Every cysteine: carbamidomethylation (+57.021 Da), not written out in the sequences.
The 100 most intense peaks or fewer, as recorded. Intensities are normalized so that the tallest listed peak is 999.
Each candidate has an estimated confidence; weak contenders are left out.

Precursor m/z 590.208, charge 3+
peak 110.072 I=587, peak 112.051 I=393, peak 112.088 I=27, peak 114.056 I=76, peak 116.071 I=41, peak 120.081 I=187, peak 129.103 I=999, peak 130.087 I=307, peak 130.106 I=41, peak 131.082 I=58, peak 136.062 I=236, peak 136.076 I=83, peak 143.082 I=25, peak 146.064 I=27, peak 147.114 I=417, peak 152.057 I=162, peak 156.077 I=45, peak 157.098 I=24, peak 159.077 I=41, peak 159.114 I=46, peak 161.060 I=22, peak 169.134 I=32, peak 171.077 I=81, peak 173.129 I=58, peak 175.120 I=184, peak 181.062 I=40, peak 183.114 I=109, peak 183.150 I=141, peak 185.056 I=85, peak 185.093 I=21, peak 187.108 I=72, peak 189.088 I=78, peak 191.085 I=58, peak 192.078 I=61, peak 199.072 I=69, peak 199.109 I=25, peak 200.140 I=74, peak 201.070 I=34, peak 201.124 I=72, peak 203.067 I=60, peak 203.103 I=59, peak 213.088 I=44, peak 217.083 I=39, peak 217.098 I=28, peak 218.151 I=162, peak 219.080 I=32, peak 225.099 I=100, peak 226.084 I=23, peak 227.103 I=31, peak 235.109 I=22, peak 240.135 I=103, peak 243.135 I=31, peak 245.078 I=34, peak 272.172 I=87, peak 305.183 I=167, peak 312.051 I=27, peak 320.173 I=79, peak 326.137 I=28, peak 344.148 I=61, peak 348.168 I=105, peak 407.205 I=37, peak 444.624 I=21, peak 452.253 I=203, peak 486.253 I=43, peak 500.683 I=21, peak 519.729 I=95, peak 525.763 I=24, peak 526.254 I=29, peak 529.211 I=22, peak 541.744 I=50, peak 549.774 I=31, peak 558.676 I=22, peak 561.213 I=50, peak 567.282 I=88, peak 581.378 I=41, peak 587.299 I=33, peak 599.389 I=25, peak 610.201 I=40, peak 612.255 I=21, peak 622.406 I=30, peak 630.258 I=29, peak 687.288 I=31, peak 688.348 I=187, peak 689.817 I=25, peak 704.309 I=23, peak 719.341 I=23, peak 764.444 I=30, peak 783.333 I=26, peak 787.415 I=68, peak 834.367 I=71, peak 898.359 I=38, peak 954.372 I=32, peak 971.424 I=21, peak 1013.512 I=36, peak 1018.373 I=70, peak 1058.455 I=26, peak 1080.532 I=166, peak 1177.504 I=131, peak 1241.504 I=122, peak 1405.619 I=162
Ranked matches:
1. MS(+79.97)LHSHDS(+79.97)M(+15.99)DFSAK (50%)
2. MSLHS(+79.97)HDS(+79.97)M(+15.99)DFSAK (35%)
3. MS(+79.97)LHS(+79.97)HDSM(+15.99)DFSAK (10%)
Precursor neutral mass: 1767.602 Da
Ions assigned (top candidate):
y1: 147.114
y2: 218.151
y3: 305.183
y4: 452.253
y5: 567.282
y1-H2O: 129.103
y1-NH3: 130.087
y2-H2O: 200.140
y2-NH3: 201.124
y7-H3PO4: 783.333
y8-H3PO4: 898.359
y11-H3PO4(2+): 630.258
b2-H3PO4: 201.070
b10-H3PO4(2+): 610.201
imm. H: 110.072
imm. F: 120.081
y1-H2O 13C: 130.106

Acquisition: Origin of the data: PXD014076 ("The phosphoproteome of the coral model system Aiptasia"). Taxon: Exaiptasia diaphana. Conditions of this sample: material: whole anemones; extract: TiO2 phosphopeptide enrichment after high pH fractionation. The proteins were cleaved with trypsin. Processing: isotope clusters collapsed and converted to charge 1; other peaks left as measured.